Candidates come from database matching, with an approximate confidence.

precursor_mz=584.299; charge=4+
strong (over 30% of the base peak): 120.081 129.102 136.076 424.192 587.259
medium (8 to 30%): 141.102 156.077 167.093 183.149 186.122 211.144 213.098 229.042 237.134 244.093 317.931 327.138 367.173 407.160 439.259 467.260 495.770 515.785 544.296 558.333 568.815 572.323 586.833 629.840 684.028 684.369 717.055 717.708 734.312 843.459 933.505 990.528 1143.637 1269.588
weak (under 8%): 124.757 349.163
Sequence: KKLGTEEFPLIDQTFYPNH(cam)
ID confidence: moderate
Could also be: -
Neutral mass: 2333.167 Da
Peaks accounted for:
m/z 120.08: F immonium
m/z 424.19: y(3)+
m/z 136.08: Y immonium
m/z 129.10: b(2)++
m/z 587.26: y(4)+
m/z 572.32: b(10)++
m/z 211.14: PL internal
m/z 213.10: y(1)+
m/z 515.79: b(9)++
m/z 327.14: y(2)+
m/z 933.51: b(8)+
m/z 734.31: y(5)+
m/z 183.15: PL-CO internal
m/z 244.09: DQ internal
m/z 1143.64: b(10)+
m/z 407.16: y(3)-NH3+
m/z 467.26: b(8)++

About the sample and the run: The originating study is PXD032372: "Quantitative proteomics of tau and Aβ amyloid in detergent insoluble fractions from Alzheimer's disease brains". The sample material stems from Homo sapiens. Experimental condition: material: frontal cortex; clinical group: Alzheimer's disease. Proteins were cut into peptides with Lys-N. Instrument = Orbitrap Eclipse; fragmentation = HCD.